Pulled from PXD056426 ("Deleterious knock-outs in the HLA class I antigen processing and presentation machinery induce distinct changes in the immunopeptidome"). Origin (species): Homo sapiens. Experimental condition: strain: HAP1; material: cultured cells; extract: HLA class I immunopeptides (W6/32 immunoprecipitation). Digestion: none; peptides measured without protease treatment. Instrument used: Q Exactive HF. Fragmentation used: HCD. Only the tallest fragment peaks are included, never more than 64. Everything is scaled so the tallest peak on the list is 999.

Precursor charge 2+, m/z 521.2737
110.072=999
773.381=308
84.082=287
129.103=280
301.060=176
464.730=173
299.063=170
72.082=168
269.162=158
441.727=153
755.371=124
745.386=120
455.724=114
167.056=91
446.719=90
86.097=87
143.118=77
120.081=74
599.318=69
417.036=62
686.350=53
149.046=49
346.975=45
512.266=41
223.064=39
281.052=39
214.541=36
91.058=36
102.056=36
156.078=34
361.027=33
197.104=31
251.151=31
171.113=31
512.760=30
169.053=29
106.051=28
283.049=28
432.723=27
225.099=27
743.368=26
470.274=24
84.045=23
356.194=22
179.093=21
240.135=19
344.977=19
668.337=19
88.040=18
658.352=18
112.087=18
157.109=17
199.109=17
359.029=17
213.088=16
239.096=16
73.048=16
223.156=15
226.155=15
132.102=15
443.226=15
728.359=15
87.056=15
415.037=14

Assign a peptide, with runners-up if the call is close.
REALESSHL
Confidence: 99%
Other possibilities: none

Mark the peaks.
84.045: imm(E-H2O); 86.097: imm(L/I); 102.056: imm(E); 110.072: imm(H); 112.087: imm(R-NH3); 132.102: y1; 197.104: int(SH-CO); 225.099: int(SH); 251.151: y2-H2O; 269.162: y2; 356.194: y3; 443.226: y4; 446.719: b8-H2O 2+; 455.724: b8 2+; 470.274: b4; 512.266: p-H2O 2+; 512.760: p-NH3 2+; 599.318: b5; 658.352: a6; 668.337: b6-H2O; 686.350: b6; 745.386: a7; 755.371: b7-H2O; 773.381: b7

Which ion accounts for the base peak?
m/z 110.072 is imm(H): the immonium ion of histidine.

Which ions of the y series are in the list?
y1, y2, y3 and y4.

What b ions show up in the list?
b4, b5, b6, b7 and b8.